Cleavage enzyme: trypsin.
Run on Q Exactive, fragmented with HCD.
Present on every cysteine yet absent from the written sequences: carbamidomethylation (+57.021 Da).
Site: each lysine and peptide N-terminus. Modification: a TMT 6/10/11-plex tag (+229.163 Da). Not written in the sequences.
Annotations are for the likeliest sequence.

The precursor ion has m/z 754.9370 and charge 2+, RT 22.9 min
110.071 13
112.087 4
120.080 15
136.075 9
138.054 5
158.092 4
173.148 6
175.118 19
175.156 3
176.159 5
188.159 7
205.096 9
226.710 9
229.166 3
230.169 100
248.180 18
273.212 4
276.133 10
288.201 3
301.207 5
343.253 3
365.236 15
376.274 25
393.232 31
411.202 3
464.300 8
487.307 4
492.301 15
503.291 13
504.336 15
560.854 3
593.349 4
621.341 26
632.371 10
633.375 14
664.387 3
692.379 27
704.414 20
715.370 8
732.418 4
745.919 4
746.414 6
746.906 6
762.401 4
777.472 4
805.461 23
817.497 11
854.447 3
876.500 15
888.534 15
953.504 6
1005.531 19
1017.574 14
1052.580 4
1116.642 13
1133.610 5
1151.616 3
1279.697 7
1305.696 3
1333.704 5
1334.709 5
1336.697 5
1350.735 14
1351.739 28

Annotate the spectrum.
376.274: y1 | 504.336: y2 | 633.375: y3 | 704.414: y4 | 817.497: y5 | 888.534: y6 | 1017.574: y7 | 1116.642: y8 | 393.232: b1 | 492.301: b2 | 621.341: b3 | 692.379: b4 | 805.461: b5 | 876.500: b6 | 1133.610: b8 | 487.307: y2-17 | 365.236: a1 | 464.300: a2 | 593.349: a3 | 664.387: a4 | 777.472: a5 | 136.075: immonium Y | 230.169: cleaved tag

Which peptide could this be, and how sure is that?
- YVEALAEQK | near certain, 99%